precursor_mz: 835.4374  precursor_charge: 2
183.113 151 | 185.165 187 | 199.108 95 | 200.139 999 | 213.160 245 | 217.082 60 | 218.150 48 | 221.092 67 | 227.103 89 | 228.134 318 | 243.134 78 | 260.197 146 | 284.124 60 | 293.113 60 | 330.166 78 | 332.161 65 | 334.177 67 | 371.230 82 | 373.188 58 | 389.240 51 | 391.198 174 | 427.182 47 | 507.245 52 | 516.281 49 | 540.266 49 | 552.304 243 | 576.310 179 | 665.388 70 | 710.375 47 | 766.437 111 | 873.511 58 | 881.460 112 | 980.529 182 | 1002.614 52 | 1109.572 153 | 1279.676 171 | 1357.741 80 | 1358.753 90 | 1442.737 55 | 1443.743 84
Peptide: NLYGLEVDTIYELK (confidence 0.99)
Mods: none
Theoretical neutral mass: 1668.8611 Da
Error: -0.5 ppm
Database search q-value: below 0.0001
Taxon: Chlorobaculum tepidum
Observed mass: 1668.860 Da
Peak annotations:
183.113 151 "n/a" | 185.165 187 "n/a" | 199.108 95 "n/a" | 200.139 999 "a2" | 213.160 245 "n/a" | 217.082 60 "internal DT" | 218.150 48 "n/a" | 221.092 67 "internal YG" | 227.103 89 "n/a" | 228.134 318 "b2" | 243.134 78 "internal LE" | 260.197 146 "y2" | 284.124 60 "n/a" | 293.113 60 "internal YE" | 330.166 78 "internal DTI" | 332.161 65 "n/a" | 334.177 67 "internal LYG" | 371.230 82 "y3-H2O" | 373.188 58 "b3-H2O" | 389.240 51 "y3" | 391.198 174 "b3" | 427.182 47 "n/a" | 507.245 52 "internal TIYE" | 516.281 49 "n/a" | 540.266 49 "n/a" | 552.304 243 "y4" | 576.310 179 "n/a" | 665.388 70 "y5" | 710.375 47 "n/a" | 766.437 111 "y6" | 873.511 58 "n/a" | 881.460 112 "y7" | 980.529 182 "y8" | 1002.614 52 "n/a" | 1109.572 153 "y9" | 1279.676 171 "y11" | 1357.741 80 "n/a" | 1358.753 90 "n/a" | 1442.737 55 "y12" | 1443.743 84 "y12 iso1"

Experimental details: Organism(s): Chlorobaculum tepidum TLS. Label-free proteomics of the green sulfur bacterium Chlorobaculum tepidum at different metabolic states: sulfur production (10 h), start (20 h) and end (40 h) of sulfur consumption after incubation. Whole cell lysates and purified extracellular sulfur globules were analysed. Sample conditions: material: whole cell lysate; time: 40 hours post incubation. Protein cleavage by trypsin. Fragmentation was done with HCD.